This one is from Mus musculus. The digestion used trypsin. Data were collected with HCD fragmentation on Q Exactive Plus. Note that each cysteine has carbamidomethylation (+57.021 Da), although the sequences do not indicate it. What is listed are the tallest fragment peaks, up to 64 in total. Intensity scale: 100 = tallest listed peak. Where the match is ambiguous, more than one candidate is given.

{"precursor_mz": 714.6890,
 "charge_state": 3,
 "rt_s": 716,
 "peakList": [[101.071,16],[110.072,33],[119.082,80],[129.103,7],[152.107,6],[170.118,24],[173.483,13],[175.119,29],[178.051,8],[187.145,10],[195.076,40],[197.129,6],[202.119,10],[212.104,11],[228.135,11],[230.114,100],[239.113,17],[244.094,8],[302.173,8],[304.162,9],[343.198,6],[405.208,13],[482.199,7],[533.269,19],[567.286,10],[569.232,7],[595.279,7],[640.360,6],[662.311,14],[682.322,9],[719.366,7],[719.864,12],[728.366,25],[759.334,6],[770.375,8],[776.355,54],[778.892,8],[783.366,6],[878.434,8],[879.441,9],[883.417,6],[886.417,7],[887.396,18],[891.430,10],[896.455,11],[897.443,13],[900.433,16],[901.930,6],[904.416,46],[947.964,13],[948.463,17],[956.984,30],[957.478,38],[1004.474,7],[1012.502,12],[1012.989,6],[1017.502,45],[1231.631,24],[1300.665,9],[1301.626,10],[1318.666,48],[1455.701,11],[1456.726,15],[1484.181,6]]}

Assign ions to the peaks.
175.119 (y1 +R), 304.162 (y2 +E), 405.208 (y3 +T), 533.269 (y4 +Q), 662.311 (y5 +E), 776.355 (y6 +N), 904.416 (y7 +Q), 1017.502 (y8 +L), 1231.631 (y9 +K[+86.0368]), 1318.666 (y10 +S), 728.366 (y11^2+ +H), 778.892 (y12^2+ +T), 900.433 (y14^2+ +NE), 956.984 (y15^2+ +L), 230.114 (b2 +TQ), 343.198 (b3 +L), 759.334 (y6-NH3), 887.396 (y7-NH3), 1300.665 (y10-H2O), 1301.626 (y10-NH3), 719.366 (y11-H2O^2+), 770.375 (y12-NH3^2+), 891.430 (y14-H2O^2+), 947.964 (y15-H2O^2+), 948.463 (y15-NH3^2+), 1012.502 (y16-NH3^2+), 212.104 (b2-H2O), 202.119 (a2), 228.135 (int. LN), 239.113 (int. TH), 244.094 (int. NE), 302.173 (int. SK[+86.0368]), 482.199 (int. NETH), 101.071 (immonium Q), 110.072 (immonium H), 957.478 (y15^2+ 13C)

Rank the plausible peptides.
TQLNETHSK[+86.0368]LQNEQTER (prob. 90%)

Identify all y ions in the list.
y1, y2, y3, y4, y5, y6, y7, y8, y9, y10, y11, y12, y14 and y15.